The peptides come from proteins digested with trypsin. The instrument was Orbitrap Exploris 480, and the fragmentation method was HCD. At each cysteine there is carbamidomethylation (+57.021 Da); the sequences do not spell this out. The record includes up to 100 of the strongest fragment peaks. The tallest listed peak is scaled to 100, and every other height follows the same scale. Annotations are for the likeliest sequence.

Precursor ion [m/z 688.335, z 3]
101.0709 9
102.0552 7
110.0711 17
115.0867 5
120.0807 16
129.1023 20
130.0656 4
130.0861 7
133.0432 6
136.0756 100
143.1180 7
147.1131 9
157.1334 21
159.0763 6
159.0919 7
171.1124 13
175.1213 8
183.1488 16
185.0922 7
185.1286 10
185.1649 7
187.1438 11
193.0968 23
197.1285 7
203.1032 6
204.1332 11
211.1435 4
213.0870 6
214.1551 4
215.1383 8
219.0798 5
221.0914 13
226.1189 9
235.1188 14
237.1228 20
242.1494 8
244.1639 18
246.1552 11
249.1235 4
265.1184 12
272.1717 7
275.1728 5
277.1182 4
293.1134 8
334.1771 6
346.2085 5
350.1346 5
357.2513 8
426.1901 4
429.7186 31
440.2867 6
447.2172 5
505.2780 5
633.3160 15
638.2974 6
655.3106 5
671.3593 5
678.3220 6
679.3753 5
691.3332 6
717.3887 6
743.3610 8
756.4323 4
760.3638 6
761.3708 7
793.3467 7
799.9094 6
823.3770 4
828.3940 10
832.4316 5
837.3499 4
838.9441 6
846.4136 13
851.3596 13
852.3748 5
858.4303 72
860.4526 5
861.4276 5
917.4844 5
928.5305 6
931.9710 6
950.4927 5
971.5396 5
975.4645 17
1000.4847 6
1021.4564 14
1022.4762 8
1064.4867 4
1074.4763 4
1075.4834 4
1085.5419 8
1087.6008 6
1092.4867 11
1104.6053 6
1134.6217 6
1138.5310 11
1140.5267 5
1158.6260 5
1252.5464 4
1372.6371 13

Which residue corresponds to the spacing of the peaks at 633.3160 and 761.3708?
Subtraction gives 128.0548, which matches the residue mass of glutamine (Q) (128.0586).

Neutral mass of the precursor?
2061.983 Da, calculated as (m/z − 1.00728) × 3.

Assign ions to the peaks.
ion	m/z
y1	147.11
y2	204.13
y4	447.22
y6	633.32
y7	761.37
y8	858.43
y8++	429.72
b2	185.13
b3	242.15
b7	678.32
b8	793.35
b10	1021.46
b11	1092.49
y1-H2O	129.10
y1-NH3	130.09
y7-H2O	743.36
b11-H2O	1074.48
a2	157.13
a3	214.16
a11	1064.49
int IGY	334.18
imm Q	101.07
imm Y	136.08
b11-H2O M+1	1075.48

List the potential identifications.
AIGYSDADLDALPQSVQDGK
Certainty: high, 99%
Also possible: none close